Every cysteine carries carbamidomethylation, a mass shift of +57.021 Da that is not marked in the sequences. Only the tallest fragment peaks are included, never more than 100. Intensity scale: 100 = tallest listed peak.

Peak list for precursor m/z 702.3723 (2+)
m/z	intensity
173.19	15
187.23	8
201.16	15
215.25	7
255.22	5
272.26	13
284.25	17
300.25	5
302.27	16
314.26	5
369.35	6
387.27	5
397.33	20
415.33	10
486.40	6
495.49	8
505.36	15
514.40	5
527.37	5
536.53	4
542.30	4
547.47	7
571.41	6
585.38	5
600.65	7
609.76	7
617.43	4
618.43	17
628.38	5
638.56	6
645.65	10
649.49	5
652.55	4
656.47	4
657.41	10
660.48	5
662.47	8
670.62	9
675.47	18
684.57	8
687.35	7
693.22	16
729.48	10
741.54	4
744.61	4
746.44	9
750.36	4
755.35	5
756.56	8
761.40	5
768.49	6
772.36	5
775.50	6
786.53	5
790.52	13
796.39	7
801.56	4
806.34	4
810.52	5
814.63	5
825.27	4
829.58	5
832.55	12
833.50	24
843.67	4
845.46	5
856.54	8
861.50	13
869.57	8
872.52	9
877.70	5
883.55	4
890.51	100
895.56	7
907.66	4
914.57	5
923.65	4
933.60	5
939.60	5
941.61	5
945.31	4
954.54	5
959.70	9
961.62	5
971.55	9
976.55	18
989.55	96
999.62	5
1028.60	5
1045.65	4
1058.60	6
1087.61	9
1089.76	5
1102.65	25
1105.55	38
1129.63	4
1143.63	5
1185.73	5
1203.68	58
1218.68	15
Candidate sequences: {"TVTIVGSQLGDEGK": "confident, 99%"}
Molecular formula: C59H102N16O23
Theoretical neutral mass: 1402.7304 Da
Error: -0.2 ppm
Share of listed intensity explained: 50%
Backbone bonds with an ion: 8 of 13
Measured neutral mass: 1402.730 Da
Order not shown by the fragments: T1-V2, G10-K14
What each peak is:
ion	m/z
a(2)	173.19
y(2)-NH3	187.23
b(2)	201.16
b(3)-H2O	284.25
b(3)	302.27
a(4)	387.27
b(4)-H2O	397.33
b(4)	415.33
a(5)	486.40
y(5)	505.36
b(5)	514.40
b(6)	571.41
y(6)	618.43
y(7)-NH3	729.48
y(7)	746.44
b(8)-H2O	768.49
b(8)	786.53
y(8)	833.50
y(9)-H2O	872.52
y(9)	890.51
b(10)-NH3	939.60
y(10)-H2O	971.55
y(10)	989.55
y(11)	1102.65
y(12)-H2O	1185.73
y(12)	1203.68

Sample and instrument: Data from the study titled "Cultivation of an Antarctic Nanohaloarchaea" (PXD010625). Conditions of this sample: run type: fraction series; organism: Candidatus Nanohaloarchaeum antarcticus with Halorubrum lacusprofundi (enrichment co-culture); material: cells (whole cell protein extract); extract: SDS-PAGE gel slice, in-gel trypsin digest; fraction: gel slice 52-95 kDa. The digest was prepared with trypsin. These spectra were measured on Orbitrap Fusion Lumos. Fragments were measured at unit resolution, so match them within 0.5 m/z.